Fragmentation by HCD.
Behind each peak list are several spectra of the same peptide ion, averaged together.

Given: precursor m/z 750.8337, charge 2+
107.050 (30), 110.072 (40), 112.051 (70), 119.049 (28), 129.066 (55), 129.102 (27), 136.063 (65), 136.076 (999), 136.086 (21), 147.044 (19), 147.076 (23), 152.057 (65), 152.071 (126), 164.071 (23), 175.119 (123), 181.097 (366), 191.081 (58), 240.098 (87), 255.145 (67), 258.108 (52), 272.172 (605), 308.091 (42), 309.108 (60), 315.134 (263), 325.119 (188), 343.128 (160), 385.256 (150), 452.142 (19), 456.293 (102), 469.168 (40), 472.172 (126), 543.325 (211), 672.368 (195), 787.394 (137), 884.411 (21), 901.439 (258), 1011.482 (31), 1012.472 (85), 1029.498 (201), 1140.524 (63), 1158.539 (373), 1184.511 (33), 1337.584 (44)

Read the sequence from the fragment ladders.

Precursor record: m/z 750.8337 | charge 2+ | neutral mass 1499.653 Da.

Stepping through the y ions from the C-terminus, beginning from water plus a proton (19.018):
y1 175.119: +156.101 = R
y2 272.172: +97.053 = P
y3 385.256: +113.084 = L/I
y4 456.293: +71.037 = A
y5 543.325: +87.032 = S
y6 672.368: +129.043 = E
y7 787.394: +115.026 = D
y8 901.439: +114.045 = N
y9 1029.498: +128.059 = Q
y10 1158.539: +129.041 = E
From: last y ion; to: whole peptide (MH+); difference: 342.12 = residues left unassigned

b series read N-terminus first; origin at a proton (1.007):
b ion 343.128: +342.121 = residues left unassigned
b ion 472.172: +129.044 = E

Combined: <342.121>EQNDESALPR. These steps give only the mass of each gap. Leu and Ile weigh the same, so both are written L.

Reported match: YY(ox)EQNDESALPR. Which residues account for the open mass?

YY(ox) weighs 342.122, for the gap of 342.121.
Total: 1499.653 Da calculated, 1499.653 Da from the precursor.

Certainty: very strong
Explained peaks: 175.12 = y1; 272.17 = y2; 385.26 = y3; 456.29 = y4; 543.33 = y5; 672.37 = y6; 787.39 = y7; 901.44 = y8; 1029.50 = y9; 1158.54 = y10; 343.13 = b2; 472.17 = b3; 255.15 = y2-NH3; 884.41 = y8-NH3; 1011.48 = y9-H2O; 1012.47 = y9-NH3; 1140.52 = y10-H2O; 325.12 = b2-H2O; 315.13 = a2; 240.10 = EQ-H2O internal; 258.11 = EQ internal; 309.11 = Y(ox)E internal; 136.08 = imm(Y)